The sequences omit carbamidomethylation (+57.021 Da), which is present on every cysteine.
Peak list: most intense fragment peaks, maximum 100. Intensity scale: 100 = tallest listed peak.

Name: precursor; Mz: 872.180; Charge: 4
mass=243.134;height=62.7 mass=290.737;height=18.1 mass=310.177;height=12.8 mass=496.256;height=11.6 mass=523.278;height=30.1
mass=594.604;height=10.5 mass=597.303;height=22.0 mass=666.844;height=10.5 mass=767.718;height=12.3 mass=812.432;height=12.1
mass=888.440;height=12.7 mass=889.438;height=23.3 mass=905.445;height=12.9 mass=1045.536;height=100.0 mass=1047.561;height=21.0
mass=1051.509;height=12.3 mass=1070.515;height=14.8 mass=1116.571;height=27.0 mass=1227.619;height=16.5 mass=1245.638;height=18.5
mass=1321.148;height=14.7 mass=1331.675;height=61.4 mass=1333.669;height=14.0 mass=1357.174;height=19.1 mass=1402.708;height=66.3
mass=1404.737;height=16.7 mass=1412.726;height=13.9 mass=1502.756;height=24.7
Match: IESSSASLAN[+0.9840]GHTLDLNCLVASQAPHTITWYK - 0.70; else IESSSASLANGHTLDLN[+0.9840]CLVASQAPHTITWYK - 0.15
Source protein: Basement membrane-specific heparan sulfate proteoglycan core protein (HSPG2, P98160)
Location: 2538-2569
Organism: Homo sapiens
Annotation for the leading candidate:
243.134 → b2
310.177 → y2
496.256 → y3
523.278 → y8^2+
597.303 → y4
1227.619 → y10-NH3
1331.675 → y11
1402.708 → y12

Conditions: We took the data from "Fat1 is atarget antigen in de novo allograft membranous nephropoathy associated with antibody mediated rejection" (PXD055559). Source organism: Homo sapiens. Sample details: material: kidney allograft glomeruli (laser-microdissected, FFPE). Digested with trypsin. MS instrument: Q Exactive.